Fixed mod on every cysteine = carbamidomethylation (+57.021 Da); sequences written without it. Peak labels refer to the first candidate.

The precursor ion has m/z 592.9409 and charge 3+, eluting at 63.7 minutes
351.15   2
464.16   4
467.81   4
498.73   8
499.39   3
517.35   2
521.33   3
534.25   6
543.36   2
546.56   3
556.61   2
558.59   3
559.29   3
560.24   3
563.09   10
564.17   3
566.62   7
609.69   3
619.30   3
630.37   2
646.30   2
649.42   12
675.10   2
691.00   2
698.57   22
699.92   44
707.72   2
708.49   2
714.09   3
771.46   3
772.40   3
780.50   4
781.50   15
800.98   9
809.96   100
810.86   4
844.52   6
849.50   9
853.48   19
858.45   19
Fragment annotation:
mz,ion
771.46,y6+
467.81,y7++
649.42,y10++
699.92,y11++
781.50,y12++
809.96,y13++
853.48,y14++
800.98,y13-H2O++
Sequence: ASGYTFTDYAMHWVK
Est. probability: 98%
Modified residues: none | Elemental formula: C83H113N19O23S | Calculated monoisotopic mass: 1775.7977 Da | Share of listed intensity explained: 57% | Backbone bonds with an ion: 7 of 14 | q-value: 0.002 | Measured neutral mass: 1775.801 Da | Residues the ladder does not order: F6-D8, A10-K15

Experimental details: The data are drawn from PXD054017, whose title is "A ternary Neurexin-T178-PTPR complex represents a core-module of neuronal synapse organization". The study covers Mus musculus and Rattus norvegicus. Conditions of this sample: material: brain membrane fraction; treatment: affinity purification with anti-NLGN3; method: Orbitrap Elite, CID top10. The enzyme used for digestion was trypsin. Acquired with CID fragmentation. Fragment masses are of low resolution, good to about 0.5 m/z.